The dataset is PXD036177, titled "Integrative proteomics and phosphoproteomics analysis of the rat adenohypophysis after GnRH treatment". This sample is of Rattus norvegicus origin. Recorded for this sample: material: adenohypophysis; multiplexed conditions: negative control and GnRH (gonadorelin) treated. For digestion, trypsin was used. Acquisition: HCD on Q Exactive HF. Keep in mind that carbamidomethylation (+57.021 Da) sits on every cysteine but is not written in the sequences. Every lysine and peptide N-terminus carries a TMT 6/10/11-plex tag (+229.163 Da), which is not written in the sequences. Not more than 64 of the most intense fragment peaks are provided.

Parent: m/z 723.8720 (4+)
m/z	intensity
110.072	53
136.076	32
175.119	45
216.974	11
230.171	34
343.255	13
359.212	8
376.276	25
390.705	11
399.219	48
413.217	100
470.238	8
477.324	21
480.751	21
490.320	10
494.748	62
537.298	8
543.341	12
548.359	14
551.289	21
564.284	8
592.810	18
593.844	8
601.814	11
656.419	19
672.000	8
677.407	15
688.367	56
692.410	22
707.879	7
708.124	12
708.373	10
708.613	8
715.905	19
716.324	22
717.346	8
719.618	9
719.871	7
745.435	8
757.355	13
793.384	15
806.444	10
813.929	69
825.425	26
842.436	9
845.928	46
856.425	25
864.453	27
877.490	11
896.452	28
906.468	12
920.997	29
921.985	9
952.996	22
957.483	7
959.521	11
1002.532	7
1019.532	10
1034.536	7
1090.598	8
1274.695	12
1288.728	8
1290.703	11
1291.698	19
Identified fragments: y1 (175.119), y8²⁺ (537.298), y9²⁺ (593.844), y13²⁺ (845.928), y13³⁺ (564.284), y14²⁺ (896.452), y15²⁺ (952.996), b1 (343.255), b4 (688.367), b5 (825.425), b5²⁺ (413.217), b6²⁺ (494.748), b7²⁺ (551.289), b8²⁺ (601.814), y13-CH4SO²⁺ (813.929), y14-CH4SO²⁺ (864.453), y15-CH4SO²⁺ (920.997), b8-H2O²⁺ (592.810), prec-NH3⁴⁺ (719.618), immonium H (110.072), immonium Y (136.076), cleaved tag (230.171), prec-NH3⁴⁺ iso1 (719.871)
Proposed peptide: ICANHYITPMM[+15.9949]ELKPNAGSDR
Certainty: 0.55
Competing matches: ICANHYITPM[+15.9949]MELKPNAGSDR (0.40)
Localization is not certain.
Protein: RAN binding protein 1 (Ranbp1, D4A2G9)
Protein's organism: Rattus norvegicus
Neutral mass: 2891.459 Da